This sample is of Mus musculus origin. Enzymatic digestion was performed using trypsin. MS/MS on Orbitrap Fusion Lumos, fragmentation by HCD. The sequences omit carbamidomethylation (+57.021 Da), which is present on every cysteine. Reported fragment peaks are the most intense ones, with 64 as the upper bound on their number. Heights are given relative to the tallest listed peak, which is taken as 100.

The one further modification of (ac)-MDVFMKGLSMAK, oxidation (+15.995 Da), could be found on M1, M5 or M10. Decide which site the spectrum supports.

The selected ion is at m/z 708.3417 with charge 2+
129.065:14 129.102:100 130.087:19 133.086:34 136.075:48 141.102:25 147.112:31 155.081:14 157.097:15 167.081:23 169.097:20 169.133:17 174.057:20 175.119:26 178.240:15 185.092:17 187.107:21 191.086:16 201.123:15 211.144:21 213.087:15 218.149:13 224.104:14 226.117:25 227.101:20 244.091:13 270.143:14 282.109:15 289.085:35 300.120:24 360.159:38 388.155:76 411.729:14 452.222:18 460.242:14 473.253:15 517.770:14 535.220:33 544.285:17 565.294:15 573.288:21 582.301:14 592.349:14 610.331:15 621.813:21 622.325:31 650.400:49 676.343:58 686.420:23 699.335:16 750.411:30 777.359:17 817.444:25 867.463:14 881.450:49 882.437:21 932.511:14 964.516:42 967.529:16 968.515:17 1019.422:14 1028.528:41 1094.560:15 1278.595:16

It is on M10, making the peptide (ac)-MDVFMKGLSM(ox)AK. M10, not M5, is consistent with y4 at 452.222, y6 at 622.325 and y7 at 750.411. A fit to b3 at 388.155, y8 at 881.450 and y9 at 1028.528 is obtained with M10 and not with M1.

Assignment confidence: firm, 99%
Identified fragments: y1 = 147.112, y2 = 218.149, y4 = 452.222, y5 = 565.294, y6 = 622.325, y7 = 750.411, y8 = 881.450, y9 = 1028.528, y11(2+) = 621.813, b1 = 174.057, b2 = 289.085, b3 = 388.155, b4 = 535.220, y1-H2O = 129.102, y1-NH3 = 130.087, y2-NH3 = 201.123, y7-CH4SO = 686.420, a3 = 360.159, prec-CH4SO(2+) = 676.343, prec-H2O(2+) = 699.335